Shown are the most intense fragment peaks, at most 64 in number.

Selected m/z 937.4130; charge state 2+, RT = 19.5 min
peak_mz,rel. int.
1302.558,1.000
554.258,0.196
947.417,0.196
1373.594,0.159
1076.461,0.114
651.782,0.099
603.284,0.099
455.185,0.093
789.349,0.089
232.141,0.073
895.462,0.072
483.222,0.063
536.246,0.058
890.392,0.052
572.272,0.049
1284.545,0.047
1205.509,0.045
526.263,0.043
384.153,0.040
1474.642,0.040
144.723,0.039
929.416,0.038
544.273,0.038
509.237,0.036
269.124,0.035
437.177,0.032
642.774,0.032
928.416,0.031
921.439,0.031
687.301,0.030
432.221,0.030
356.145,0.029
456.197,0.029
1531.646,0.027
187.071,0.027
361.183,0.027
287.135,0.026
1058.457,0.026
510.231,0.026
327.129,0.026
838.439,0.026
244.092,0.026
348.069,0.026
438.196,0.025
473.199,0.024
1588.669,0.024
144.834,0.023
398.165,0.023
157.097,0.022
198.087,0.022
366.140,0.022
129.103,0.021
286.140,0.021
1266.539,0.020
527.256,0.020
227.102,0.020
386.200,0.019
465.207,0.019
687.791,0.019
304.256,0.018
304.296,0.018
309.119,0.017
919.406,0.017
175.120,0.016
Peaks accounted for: 175.120 is y1 +R, 232.141 is y2 +G, 361.183 is y3 +E, 432.221 is y4 +A, 603.284 is y6 +GN, 789.349 is y8 +GE, 890.392 is y9 +T, 947.417 is y10 +G, 1076.461 is y11 +E, 1205.509 is y12 +E, 1302.558 is y13 +P, 651.782 is y13²⁺, 1373.594 is y14 +A, 687.301 is y14²⁺, 1474.642 is y15 +T, 157.097 is b2 +VG, 286.140 is b3 +E, 572.272 is b7, 929.416 is y10-H2O, 465.207 is y10-H2O²⁺, 1058.457 is y11-H2O, 1284.545 is y13-H2O, 642.774 is y13-H2O²⁺, 483.222 is b6-H2O, 554.258 is b7-H2O, 129.103 is a2, 544.273 is a7, 928.416 is prec-H2O²⁺, 187.071 is GE internal, 227.102 is PE internal, 244.092 is GEG internal, 287.135 is GGTA internal, 356.145 is PEE internal
Interpretation: VGEGGTAPEEGTGEGNAEGR, 99%
Modified residues: none
Chemical formula: C73H116N24O34
Share of listed intensity explained: 75%
Cleavages seen: 15 of 19
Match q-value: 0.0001
Residues whose order the peaks leave open: V1-G2, G13-E14, G15-N16

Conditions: Source species: Toxoplasma gondii GT1. The sample: material: tachyzoites. Cleaved with trypsin. The mass spectrometer was Q Exactive.